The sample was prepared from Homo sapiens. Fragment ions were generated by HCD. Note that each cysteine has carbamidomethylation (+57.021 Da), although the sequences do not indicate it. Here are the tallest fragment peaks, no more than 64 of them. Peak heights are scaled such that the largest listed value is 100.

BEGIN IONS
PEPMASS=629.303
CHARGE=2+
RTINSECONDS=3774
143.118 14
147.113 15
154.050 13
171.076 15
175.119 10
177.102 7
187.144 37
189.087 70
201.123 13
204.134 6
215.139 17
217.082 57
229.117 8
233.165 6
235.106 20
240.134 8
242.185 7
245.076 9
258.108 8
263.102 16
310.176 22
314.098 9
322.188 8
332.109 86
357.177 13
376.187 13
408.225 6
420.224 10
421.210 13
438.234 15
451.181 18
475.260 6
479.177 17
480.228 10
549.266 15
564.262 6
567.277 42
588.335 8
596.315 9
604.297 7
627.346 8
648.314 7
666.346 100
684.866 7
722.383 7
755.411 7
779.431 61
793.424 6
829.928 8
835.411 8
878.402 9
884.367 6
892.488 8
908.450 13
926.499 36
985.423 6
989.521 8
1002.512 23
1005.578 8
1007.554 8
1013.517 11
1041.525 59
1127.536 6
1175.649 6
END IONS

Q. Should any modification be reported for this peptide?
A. Nope.

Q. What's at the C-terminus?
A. Lysine (K).

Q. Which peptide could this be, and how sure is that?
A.
#1 SEDFIVEQYK: 99%

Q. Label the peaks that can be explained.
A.
y1	147.11
a2	189.09
internal-VE-28	201.12
b2	217.08
internal-VE	229.12
internal-DF-28	235.11
internal-ED	245.08
internal-EQ	258.11
internal-DF	263.10
y2	310.18
b3-18	314.10
b3	332.11
internal-VEQ	357.18
internal-DFI	376.19
y3-18	420.22
y3-17	421.21
y3	438.23
a4	451.18
b4	479.18
y4-18	549.27
y4	567.28
y5	666.35
y6	779.43
y7	926.50
y8	1041.53

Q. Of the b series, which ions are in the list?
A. b2, b3 and b4.